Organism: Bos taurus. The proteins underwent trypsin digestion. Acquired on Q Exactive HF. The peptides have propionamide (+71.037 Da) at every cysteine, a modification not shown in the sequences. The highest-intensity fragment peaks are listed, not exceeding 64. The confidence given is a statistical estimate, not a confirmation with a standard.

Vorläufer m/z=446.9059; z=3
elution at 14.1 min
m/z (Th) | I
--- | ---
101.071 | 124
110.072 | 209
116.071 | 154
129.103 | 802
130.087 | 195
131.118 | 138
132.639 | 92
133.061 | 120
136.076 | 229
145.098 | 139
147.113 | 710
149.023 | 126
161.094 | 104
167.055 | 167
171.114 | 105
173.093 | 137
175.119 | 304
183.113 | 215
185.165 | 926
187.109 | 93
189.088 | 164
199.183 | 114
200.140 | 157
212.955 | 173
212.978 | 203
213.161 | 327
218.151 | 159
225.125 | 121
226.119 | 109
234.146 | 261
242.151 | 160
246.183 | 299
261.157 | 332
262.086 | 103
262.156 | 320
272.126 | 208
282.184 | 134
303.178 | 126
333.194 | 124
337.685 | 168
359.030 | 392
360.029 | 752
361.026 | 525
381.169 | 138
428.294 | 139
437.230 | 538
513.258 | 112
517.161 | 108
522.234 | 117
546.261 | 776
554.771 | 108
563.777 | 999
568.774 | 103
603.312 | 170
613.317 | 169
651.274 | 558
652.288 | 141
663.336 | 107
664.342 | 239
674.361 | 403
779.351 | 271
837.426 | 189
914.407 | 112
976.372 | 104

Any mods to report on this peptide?
No, there is none to report.

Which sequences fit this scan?
1. IVTSTYKGGEGAR: 99%

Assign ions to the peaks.
175.119 y1+, 303.178 y3+, 546.261 y6+, 674.361 y7+, 337.685 y7++, 837.426 y8+, 513.258 y10++, 563.777 y11++, 613.317 y12++, 213.161 b2+, 554.771 y11-H2O++, 185.165 a2+, 136.076 Imm-Y